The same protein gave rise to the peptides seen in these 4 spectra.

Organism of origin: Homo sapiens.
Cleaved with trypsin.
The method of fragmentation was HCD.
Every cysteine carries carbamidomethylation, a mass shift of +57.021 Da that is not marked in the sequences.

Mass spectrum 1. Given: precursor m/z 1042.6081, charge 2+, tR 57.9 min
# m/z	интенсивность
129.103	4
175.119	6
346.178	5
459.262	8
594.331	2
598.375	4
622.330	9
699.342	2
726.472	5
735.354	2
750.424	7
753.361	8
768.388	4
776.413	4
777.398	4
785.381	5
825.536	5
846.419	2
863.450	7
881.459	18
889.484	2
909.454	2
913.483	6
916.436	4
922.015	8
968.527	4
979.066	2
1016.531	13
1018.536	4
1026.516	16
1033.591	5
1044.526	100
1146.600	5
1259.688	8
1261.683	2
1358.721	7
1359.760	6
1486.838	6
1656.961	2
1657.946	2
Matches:
1) KLWGLKVLQELSQWTVR [0.99]
Annotation: y1 (175.119) | y6 (776.413) | y7 (889.484) | y8 (1018.536) | y9 (1146.600) | y10 (1259.688) | y11 (1358.721) | y12 (1486.838) | y14 (1656.961) | y15++ (922.015) | b5 (598.375) | b6 (726.472) | b7 (825.536) | parent-H2O++ (1033.591)

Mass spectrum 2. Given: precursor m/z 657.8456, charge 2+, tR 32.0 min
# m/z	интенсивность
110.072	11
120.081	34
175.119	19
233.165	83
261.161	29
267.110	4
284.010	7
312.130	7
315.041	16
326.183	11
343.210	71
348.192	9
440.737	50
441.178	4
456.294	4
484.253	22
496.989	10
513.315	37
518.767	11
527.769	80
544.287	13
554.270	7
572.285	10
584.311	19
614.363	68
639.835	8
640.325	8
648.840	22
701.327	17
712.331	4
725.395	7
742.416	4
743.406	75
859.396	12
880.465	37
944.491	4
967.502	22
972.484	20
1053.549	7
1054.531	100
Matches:
1) FISSHQ[+0.9840]TGIPAR [0.99]
Annotation: y1 (175.119) | y3 (343.210) | y4 (456.294) | y5 (513.315) | y6 (614.363) | y7 (743.406) | y8 (880.465) | y8++ (440.737) | y9 (967.502) | y9++ (484.253) | y10 (1054.531) | y10++ (527.769) | y11++ (584.311) | b2 (261.161) | b3 (348.192) | b5 (572.285) | b6 (701.327) | b8 (859.396) | b9 (972.484) | y3-NH3 (326.183) | y7-H2O (725.395) | y10-H2O++ (518.767) | b5-H2O (554.270) | a2 (233.165) | a5 (544.287) | a9 (944.491) | parent-H2O++ (648.840) | HQ[+0.9840] internal (267.110) | SSH internal (312.130) | SSHQ[+0.9840] internal (441.178) | H immonium (110.072) | F immonium (120.081)

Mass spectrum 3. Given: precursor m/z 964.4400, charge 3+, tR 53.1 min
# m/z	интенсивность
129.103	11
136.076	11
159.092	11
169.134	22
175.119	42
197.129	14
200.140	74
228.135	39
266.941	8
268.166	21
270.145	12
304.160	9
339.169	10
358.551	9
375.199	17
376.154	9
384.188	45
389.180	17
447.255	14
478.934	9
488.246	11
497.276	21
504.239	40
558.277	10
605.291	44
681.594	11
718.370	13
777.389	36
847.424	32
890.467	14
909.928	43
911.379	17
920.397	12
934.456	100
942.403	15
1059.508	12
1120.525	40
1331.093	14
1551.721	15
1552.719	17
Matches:
1) [+42.0106]-NINLDSADGMPVASTDQWSELTEAER [0.99]
Annotation: y1 (175.119) | y2 (304.160) | y3 (375.199) | y4 (504.239) | y5 (605.291) | y6 (718.370) | y7 (847.424) | y8 (934.456) | y9 (1120.525) | y13 (1551.721) | y16++ (909.928) | b2 (270.145) | b3 (384.188) | b4 (497.276) | b9 (942.403) | PV-CO internal (169.134) | PV internal (197.129) | IN-CO internal (200.140) | IN internal (228.135) | PVA internal (268.166) | W immonium (159.092) | y13 isotope (1552.719)

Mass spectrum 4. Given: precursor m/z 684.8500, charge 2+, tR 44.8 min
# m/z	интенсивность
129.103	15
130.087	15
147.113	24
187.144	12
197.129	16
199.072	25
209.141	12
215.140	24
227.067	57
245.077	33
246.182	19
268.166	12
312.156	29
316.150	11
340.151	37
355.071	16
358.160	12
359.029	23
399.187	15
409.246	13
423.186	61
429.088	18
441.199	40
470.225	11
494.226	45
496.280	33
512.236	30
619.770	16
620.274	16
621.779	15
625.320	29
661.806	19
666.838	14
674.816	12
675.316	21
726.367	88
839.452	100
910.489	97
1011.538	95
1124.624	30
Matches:
1) [+42.0106]-SDLTALTESYVK [0.99]
Annotation: y1 (147.113) | y2 (246.182) | y3 (409.246) | y4 (496.280) | y5 (625.320) | y6 (726.367) | y7 (839.452) | y8 (910.489) | y9 (1011.538) | y10 (1124.624) | b2 (245.077) | b3 (358.160) | y1-H2O (129.103) | y1-NH3 (130.087) | b2-H2O (227.067) | b3-H2O (340.151) | b4-H2O (441.199) | b5-H2O (512.236) | LT-CO internal (187.144) | LT-H2O internal (197.129) | LT internal (215.140)

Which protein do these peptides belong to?
Ciliary neurotrophic factor (CNTF, P26441).

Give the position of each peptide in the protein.
SDLTALTESYVK (29-40), NINLDSADGMPVASTDQWSELTEAER (47-72), KLWGLKVLQELSQWTVR (155-171), FISSHQTGIPAR (178-189).

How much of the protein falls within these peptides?
Coverage: 67 of 200 residues, 34%.